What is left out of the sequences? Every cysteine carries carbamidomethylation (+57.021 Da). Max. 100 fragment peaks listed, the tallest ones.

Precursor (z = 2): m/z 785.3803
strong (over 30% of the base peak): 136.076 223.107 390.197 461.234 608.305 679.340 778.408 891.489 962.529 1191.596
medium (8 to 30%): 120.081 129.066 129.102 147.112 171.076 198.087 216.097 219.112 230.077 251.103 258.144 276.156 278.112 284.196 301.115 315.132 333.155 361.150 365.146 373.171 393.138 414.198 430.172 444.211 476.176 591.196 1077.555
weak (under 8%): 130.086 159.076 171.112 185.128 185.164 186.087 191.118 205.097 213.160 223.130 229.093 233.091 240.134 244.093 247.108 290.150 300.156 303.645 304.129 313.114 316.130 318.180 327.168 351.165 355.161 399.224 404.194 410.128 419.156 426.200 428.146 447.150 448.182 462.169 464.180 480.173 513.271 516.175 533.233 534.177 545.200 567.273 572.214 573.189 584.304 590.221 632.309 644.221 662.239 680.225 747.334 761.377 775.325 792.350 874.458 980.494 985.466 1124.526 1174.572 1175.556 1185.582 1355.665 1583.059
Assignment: GASYNDALVAFANEK
Probability: 99%
Also possible: none close
Molecular formula: C69H104N18O24
Calculated mass: 1568.7471 Da
Mass error: -0.7 ppm
Share of listed intensity explained: 85%
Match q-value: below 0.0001
From protein: Multiple sugar-binding protein (msmE, Q00749)
Taxon: Streptococcus mutans
What each peak is:
147.11,y1+
276.16,y2+
390.20,y3+
461.23,y4+
608.31,y5+
679.34,y6+
778.41,y7+
891.49,y8+
962.53,y9+
1077.56,y10+
1191.60,y11+
129.07,b2+
216.10,b3+
792.35,b8+
129.10,y1-H2O+
130.09,y1-NH3+
258.14,y2-H2O+
373.17,y3-NH3+
444.21,y4-NH3+
761.38,y7-NH3+
874.46,y8-NH3+
1174.57,y11-NH3+
198.09,b3-H2O+
361.15,b4-H2O+
476.18,b5-NH3+
590.22,b6-H2O+
662.24,b7-NH3+
775.33,b8-NH3+
159.08,internal AS
171.11,internal VA
185.13,internal AL
185.16,internal LV-CO
186.09,internal AN
191.12,internal AF-CO
213.16,internal LV
219.11,internal AF
223.11,internal SY-CO
230.08,internal ND
233.09,internal SY-H2O
244.09,internal NE
251.10,internal SY
278.11,internal YN
284.20,internal ALV
290.15,internal AFA
300.16,internal DAL
301.12,internal NDA
315.13,internal ANE
318.18,internal VAF
333.16,internal FAN
365.15,internal SYN
393.14,internal YND
399.22,internal DALV
404.19,internal AFAN
414.20,internal NDAL
480.17,internal SYND
120.08,F immonium
136.08,Y immonium

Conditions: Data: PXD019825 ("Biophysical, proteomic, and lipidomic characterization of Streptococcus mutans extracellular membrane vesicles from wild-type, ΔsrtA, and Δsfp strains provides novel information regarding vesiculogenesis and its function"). Sample: Streptococcus mutans serotype C. Digestion protease: trypsin. MS used: Q Exactive HF.